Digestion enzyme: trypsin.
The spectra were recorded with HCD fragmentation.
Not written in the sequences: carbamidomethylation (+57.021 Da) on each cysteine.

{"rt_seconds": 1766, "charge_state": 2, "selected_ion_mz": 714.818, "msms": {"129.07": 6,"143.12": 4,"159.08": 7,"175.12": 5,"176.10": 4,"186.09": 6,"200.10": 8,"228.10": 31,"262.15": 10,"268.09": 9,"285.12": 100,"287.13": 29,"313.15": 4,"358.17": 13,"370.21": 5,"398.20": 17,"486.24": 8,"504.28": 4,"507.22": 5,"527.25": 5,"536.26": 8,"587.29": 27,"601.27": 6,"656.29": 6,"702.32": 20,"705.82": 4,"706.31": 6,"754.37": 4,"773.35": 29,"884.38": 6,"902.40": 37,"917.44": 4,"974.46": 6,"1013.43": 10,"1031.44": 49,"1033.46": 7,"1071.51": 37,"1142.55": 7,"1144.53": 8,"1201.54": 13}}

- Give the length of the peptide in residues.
  It has 13 residues.

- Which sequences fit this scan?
  [+42.0106]-GQGLEEADTSHSR [90%]

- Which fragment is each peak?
  285.12 b3
1031.44 y9
902.40 y8
228.10 b2
773.35 y7
587.29 y5
702.32 y6
398.20 b4
1201.54 y11
262.15 y2
268.09 b3-NH3
200.10 a2
486.24 y4
186.09 int QG
601.27 y11++
656.29 b6
884.38 y8-H2O
706.31 precursor-NH3++
527.25 b5
175.12 y1
370.21 a4
507.22 y9-H2O++
705.82 precursor-H2O++